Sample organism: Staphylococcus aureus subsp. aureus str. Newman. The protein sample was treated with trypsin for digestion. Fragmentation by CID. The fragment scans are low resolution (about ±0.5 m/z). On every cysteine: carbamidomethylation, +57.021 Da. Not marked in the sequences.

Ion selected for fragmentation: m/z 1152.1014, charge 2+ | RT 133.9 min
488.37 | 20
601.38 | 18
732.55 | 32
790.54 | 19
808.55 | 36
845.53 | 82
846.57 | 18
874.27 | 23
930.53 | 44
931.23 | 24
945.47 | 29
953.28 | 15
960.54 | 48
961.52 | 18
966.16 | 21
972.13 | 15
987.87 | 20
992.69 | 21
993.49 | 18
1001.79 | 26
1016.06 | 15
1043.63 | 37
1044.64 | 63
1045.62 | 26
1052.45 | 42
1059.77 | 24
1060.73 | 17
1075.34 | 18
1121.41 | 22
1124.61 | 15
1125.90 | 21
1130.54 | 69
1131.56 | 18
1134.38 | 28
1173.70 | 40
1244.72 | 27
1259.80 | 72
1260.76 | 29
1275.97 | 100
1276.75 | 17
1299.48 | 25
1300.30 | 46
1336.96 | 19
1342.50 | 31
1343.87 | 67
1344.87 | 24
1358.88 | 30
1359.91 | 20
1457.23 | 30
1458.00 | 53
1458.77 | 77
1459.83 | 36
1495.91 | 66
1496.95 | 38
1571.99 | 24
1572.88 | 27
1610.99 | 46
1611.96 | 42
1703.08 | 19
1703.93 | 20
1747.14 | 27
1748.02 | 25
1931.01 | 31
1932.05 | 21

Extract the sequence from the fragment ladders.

For the precursor at m/z 1152.1014 in charge state 2+, the neutral mass is 2302.188 Da.

Reading the y ions from the C-terminus, with water plus a proton (19.018) as the start:
y? 488.37: +469.35 = an unread stretch
y? 601.38: +113.01 = L/I
y? 732.55: +131.17 = M
y? 845.53: +112.98 = L/I
y? 960.54: +115.01 = D
y? 1059.77: +99.23 = V
y? 1130.54: +70.77 = A
y? 1259.80: +129.26 = E
y? 1358.88: +99.08 = V
y? 1495.91: +137.03 = H
y? 1610.99: +115.08 = D
y? 1747.14: +136.15 = an unread stretch
Delta mass, final y ion to intact peptide (MH+): 556.06 = an unread stretch

The b ladder begins at 1.007 (a proton) and is read from the N-terminus:
b? 808.55: +807.54 = an unread stretch
b? 945.47: +136.92 = H
b? 1044.64: +99.17 = V
b? 1173.70: +129.06 = E
b? 1244.72: +71.02 = A
b? 1343.87: +99.15 = V
b? 1458.77: +114.90 = D
b? 1571.99: +113.22 = L/I
b? 1703.08: +131.09 = M
b? 1931.01: +227.93 = a gap consistent with D + L/I, or E + V, or M + P, or N + N
What remains between the final b ion and the whole peptide (MH+, less water)? 354.17 = an unread stretch

Across the two ladders, b 1931.01 to the complement of y 488.37: 115.18 = D

These singly charged ions give only part of the sequence: [556.06][136.15]DHVEAVDLMLD[354.17]. L = Leu or Ile.

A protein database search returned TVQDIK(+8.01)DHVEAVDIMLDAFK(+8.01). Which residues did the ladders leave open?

TVQDI accounts for the 556.06 gap (calc. 556.286).
K(+8.01) accounts for the 136.15 gap (calc. 136.109).
AFK(+8.01) accounts for the 354.17 gap (calc. 354.215).
The whole peptide comes to 2302.185 Da, against 2302.188 measured.

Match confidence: 99%
Annotation: 488.37 is y4, 601.38 is y5, 732.55 is y6, 845.53 is y7, 960.54 is y8, 1059.77 is y9, 1130.54 is y10, 1259.80 is y11, 1358.88 is y12, 1495.91 is y13, 1610.99 is y14, 1747.14 is y15, 874.27 is y15^2, 930.53 is y16^2, 1052.45 is y18^2, 808.55 is b7, 945.47 is b8, 1044.64 is b9, 1173.70 is b10, 1244.72 is b11, 1343.87 is b12, 1458.77 is b13, 1571.99 is b14, 1703.08 is b15, 1931.01 is b17, 966.16 is b17^2, 1001.79 is b18^2, 1075.34 is b19^2, 790.54 is b7-H2O, 846.57 is y7 iso1, 961.52 is y8 iso1, 1045.62 is b9 iso1, 1060.73 is y9 iso1, 1131.56 is y10 iso1, 1260.76 is y11 iso1, 1344.87 is b12 iso1, 1359.91 is y12 iso1, 1459.83 is b13 iso1, 1496.95 is y13 iso1, 1572.88 is b14 iso1, 1611.96 is y14 iso1, 1703.93 is b15 iso1, 1748.02 is y15 iso1, 1932.05 is b17 iso1